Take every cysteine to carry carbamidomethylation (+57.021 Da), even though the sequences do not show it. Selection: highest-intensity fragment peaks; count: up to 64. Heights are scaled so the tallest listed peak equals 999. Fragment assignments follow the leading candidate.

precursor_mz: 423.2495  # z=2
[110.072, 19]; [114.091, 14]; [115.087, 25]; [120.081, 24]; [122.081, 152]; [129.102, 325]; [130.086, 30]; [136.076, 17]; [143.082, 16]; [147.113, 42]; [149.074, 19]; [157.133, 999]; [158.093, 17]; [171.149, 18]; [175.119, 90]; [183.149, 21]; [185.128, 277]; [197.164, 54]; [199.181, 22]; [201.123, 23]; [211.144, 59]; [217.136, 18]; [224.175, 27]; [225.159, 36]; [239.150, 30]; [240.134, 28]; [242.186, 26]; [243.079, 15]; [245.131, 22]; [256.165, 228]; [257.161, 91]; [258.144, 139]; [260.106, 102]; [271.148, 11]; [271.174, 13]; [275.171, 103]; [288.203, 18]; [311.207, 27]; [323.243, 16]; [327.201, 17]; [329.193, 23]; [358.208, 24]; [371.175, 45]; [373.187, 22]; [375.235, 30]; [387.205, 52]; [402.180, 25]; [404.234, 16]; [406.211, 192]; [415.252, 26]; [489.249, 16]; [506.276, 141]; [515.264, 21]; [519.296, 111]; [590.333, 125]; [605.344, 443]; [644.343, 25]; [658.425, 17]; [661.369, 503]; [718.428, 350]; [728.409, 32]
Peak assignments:
  115.087 AA-CO internal
  129.102 y1-H2O
  130.086 y1-NH3
  143.082 AA internal
  147.113 y1
  157.133 a2
  185.128 b2
  217.136 IM-CO internal
  245.131 IM internal
  256.165 b3
  257.161 y2-H2O
  258.144 y2-NH3
  260.106 MQ internal
  275.171 y2
  327.201 b4
  373.187 IMQ internal
  387.205 AAIM internal
  406.211 y3
  519.296 y4
  590.333 y5
  644.343 y6-NH3
  661.369 y6
Proposed sequence: AIAAIMQK (0.99)
Modified residues: none; Formula: C37H68N10O10S; Error: +0.5 ppm; Matched intensity: 63%; Bond coverage: 6 of 7; Source protein: Replication protein A 70 kDa DNA-binding subunit (RPA1, P27694); Position in protein: 9-16; Species: Homo sapiens; Residues the ladder does not order: A1-I2

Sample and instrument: Material from Homo sapiens was analysed. The technique used to fragment the peptides was HCD.